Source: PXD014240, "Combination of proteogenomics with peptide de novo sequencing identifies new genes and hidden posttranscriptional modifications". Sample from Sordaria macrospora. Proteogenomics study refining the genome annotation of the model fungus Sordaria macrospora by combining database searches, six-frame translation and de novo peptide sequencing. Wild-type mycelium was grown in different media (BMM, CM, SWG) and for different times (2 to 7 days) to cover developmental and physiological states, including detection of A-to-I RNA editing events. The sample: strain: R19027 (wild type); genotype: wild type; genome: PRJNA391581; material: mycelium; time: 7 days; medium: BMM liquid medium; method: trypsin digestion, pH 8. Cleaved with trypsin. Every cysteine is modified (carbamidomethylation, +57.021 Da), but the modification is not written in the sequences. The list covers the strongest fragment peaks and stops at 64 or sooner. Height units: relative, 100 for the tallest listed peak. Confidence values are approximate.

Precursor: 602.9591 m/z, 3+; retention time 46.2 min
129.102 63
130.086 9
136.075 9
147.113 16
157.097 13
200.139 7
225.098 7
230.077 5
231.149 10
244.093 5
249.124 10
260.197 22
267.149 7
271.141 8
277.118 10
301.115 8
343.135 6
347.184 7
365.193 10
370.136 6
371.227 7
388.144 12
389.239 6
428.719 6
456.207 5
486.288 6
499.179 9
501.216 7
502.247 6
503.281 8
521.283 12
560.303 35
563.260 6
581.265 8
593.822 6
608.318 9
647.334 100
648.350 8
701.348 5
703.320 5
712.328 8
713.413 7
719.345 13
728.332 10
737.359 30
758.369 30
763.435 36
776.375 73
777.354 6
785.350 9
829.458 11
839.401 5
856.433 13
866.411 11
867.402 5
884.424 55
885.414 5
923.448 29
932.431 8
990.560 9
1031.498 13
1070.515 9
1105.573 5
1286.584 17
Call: GVNIHSEFFESGNELK [99%]
PTMs: none
Elemental formula: C80H119N21O27
Bond coverage: 14 of 15
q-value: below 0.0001
Protein match: Uncharacterized protein (SMACR_07351, A0A8S8ZNR5)
Position in protein: 357-372
Observed mass: 1805.855 Da
Residues the ladder does not order: G1-V2
Labelled peaks: 129.102 a2+ | 130.086 y1-NH3+ | 147.113 y1+ | 157.097 b2+ | 225.098 int. HS | 244.093 int. NE | 249.124 int. EF-CO | 260.197 y2+ | 271.141 b3+ | 277.118 int. EF | 301.115 int. GNE | 365.193 int. NIH | 371.227 y3-H2O+ | 388.144 int. ESGN | 389.239 y3+ | 503.281 y4+ | 521.283 b5+ | 560.303 y5+ | 608.318 b6+ | 647.334 y6+ | 703.320 y12-H2O++ | 712.328 y12++ | 719.345 b7-H2O+ | 737.359 b7+ | 758.369 y7-H2O+ | 776.375 y7+ | 856.433 a8+ | 866.411 b8-H2O+ | 867.402 b8-NH3+ | 884.424 b8+ | 923.448 y8+ | 1031.498 b9+ | 1070.515 y9+ | 1286.584 y11+